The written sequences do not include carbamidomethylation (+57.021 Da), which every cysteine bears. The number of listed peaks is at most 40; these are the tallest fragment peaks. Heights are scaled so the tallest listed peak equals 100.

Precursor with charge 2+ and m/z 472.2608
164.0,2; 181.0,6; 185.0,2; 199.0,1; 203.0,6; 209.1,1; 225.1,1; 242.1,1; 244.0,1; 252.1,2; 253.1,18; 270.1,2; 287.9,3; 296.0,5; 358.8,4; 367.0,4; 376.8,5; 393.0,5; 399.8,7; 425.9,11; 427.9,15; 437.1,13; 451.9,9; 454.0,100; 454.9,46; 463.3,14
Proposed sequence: YR(+6.02)QPPDR(+6.02) - medium
Measured neutral mass: 942.507 Da
Labelled peaks: 181.0 [y1]; 296.0 [y2]; 393.0 [y3]; 454.0 [b3]; 437.1 [b3-NH3]; 425.9 [a3]; 463.3 [p-H2O^2]

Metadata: Species sampled: Homo sapiens. The study searches for cellular proteins that bind the interferon-induced antiviral protein MX2 in human 293T cells. Tagged MX2, MX1, the MX2 R11-13A mutant, GFP or GFP fused to the MX2 amino-terminal domain, or empty vector were over-expressed in cells labelled by 3-plex SILAC, affinity purified, pooled and compared by binding protein ratios. Experimental condition: strain: 293T; material: cell lysate; extract: streptavidin affinity purification. The digesting enzyme was trypsin. For these measurements the instrument was LTQ Orbitrap Velos. Fragment masses are of low resolution, good to about 0.5 m/z.